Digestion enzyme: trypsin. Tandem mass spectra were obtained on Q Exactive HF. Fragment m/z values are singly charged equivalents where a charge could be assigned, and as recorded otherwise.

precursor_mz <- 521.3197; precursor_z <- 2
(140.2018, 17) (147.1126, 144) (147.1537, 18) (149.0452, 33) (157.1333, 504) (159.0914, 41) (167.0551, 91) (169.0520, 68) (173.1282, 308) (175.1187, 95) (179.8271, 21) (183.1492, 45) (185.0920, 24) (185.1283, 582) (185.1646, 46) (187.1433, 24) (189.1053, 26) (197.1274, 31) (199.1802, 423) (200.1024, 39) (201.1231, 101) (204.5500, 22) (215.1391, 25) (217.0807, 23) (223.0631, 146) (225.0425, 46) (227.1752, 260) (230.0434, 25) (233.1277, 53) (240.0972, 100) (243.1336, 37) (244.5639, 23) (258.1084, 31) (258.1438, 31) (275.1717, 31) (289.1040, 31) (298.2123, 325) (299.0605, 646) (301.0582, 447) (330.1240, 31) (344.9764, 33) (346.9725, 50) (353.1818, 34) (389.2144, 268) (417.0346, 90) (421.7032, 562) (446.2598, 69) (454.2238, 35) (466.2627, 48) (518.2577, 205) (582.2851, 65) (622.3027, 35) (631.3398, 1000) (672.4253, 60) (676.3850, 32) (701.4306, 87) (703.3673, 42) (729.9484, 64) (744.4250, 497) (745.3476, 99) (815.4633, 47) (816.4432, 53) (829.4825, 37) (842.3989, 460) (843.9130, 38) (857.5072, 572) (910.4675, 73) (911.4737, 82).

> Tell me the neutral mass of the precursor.
The calculation (m/z − 1.00728) × 2 returns 1040.625 Da.

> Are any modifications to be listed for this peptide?
No modification to report.

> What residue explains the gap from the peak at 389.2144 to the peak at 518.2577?
The spacing comes out at 129.0433. That corresponds to glutamate (E), residue mass 129.0426.

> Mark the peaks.
147.1126 [y1]; 275.1717 [y2]; 389.2144 [y4]; 518.2577 [y5]; 631.3398 [y6]; 744.4250 [y7]; 857.5072 [y8]; 185.1283 [b2]; 298.2123 [b3]; 258.1438 [y2-NH3]; 157.1333 [a2]; 199.1802 [int. LL-CO]; 215.1391 [int. LE-CO]; 227.1752 [int. LL]; 243.1336 [int. LE]

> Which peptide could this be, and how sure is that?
{"ALLILEGGQK": "99%"}

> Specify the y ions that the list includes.
y1, y2, y4, y5, y6, y7 and y8.

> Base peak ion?
The identity of the m/z 631.3398 peak is y6: the last 6 residues (LEGGQK), charge 1+.

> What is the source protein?
Glycosaminoglycan xylosylkinase (Fam20b, Q8VCS3), residues 110 to 119.

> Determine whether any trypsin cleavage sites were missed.
None.